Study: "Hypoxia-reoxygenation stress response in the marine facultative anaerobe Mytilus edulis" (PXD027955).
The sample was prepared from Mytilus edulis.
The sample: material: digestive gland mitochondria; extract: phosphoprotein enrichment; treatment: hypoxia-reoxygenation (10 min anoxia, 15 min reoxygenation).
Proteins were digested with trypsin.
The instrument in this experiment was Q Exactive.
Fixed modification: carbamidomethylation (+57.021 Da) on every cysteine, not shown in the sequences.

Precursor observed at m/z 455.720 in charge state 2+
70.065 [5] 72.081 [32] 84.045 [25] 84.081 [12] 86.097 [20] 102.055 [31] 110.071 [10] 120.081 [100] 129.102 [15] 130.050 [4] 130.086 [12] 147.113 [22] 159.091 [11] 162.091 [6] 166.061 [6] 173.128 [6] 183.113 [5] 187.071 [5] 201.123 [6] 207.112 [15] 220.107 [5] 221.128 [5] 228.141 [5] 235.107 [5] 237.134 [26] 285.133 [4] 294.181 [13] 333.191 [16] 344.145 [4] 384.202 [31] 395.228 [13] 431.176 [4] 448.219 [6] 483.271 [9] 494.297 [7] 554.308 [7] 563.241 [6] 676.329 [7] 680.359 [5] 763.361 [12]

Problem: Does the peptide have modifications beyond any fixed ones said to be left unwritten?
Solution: Modifications to report: none.

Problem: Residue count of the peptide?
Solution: Residues: 7.

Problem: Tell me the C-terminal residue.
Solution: That is lysine (K).

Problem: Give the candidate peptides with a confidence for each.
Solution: FSLDDWK
ID confidence: 99%

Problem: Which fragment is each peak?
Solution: 84.081 immonium K-NH3, 86.097 immonium L/I, 120.081 immonium F, 129.102 y1-H2O+, 130.086 y1-NH3+, 147.113 y1+, 159.091 immonium W, 173.128 SL-CO internal, 183.113 SL-H2O internal, 201.123 SL internal, 207.112 a2+, 235.107 b2+, 333.191 y2+, 344.145 LDD internal, 431.176 SLDD internal, 448.219 y3+, 563.241 y4+, 676.329 y5+, 763.361 y6+
Probably co-isolated: VHFVAEGEVTFK, charge 3, m/z 454.91; its peaks: 237.134 b2+, 294.181 y2+, 384.202 b3+, 395.228 y3+, 483.271 b4+, 494.297 y4+, 554.308 b5+, 680.359 y6+